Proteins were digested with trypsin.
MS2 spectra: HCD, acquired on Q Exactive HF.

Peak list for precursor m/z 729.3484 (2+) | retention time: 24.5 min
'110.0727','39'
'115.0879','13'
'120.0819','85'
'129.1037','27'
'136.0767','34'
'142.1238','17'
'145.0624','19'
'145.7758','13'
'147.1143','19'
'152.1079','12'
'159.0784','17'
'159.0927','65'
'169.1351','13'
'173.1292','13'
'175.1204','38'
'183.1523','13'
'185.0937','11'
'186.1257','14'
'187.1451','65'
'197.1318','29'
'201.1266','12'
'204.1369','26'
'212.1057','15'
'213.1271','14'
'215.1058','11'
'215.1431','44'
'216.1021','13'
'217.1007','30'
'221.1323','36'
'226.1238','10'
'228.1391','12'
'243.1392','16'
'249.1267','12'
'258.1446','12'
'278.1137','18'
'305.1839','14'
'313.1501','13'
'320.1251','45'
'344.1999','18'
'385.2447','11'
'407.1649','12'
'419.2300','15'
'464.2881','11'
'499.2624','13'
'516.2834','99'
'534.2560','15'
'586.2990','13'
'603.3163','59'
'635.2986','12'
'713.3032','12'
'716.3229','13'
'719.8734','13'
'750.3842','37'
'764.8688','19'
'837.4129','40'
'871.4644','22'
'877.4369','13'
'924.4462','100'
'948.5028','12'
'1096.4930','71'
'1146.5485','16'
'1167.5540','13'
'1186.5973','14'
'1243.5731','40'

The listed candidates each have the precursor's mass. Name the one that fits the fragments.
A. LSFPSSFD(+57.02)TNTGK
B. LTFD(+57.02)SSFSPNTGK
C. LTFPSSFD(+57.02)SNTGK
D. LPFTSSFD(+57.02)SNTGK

B, i.e. LTFD(+57.02)SSFSPNTGK. Matching b and y ions: 5 for A, 13 for B, 7 for C and 4 for D.

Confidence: good
Fragment assignments:
- 924.4462: y9
- 516.2834: y5
- 120.0819: imm F
- 1096.4930: y10
- 187.1451: a2
- 603.3163: y6
- 320.1251: internal FD(+57.02)
- 215.1431: b2
- 837.4129: y8
- 1243.5731: y11
- 750.3842: y7
- 221.1323: internal TF-CO
- 197.1318: b2-H2O
- 129.1037: y1-H2O
- 204.1369: y2
- 147.1143: y1
- 344.1999: b3-H2O
- 159.0784: internal TG
- 534.2560: b4
- 212.1057: internal PN
- 419.2300: y4
- 305.1839: y3
- 186.1257: y2-H2O
- 499.2624: y5-NH3
- 216.1021: internal NT
- 586.2990: y6-NH3
- 249.1267: internal TF
- 185.0937: internal SP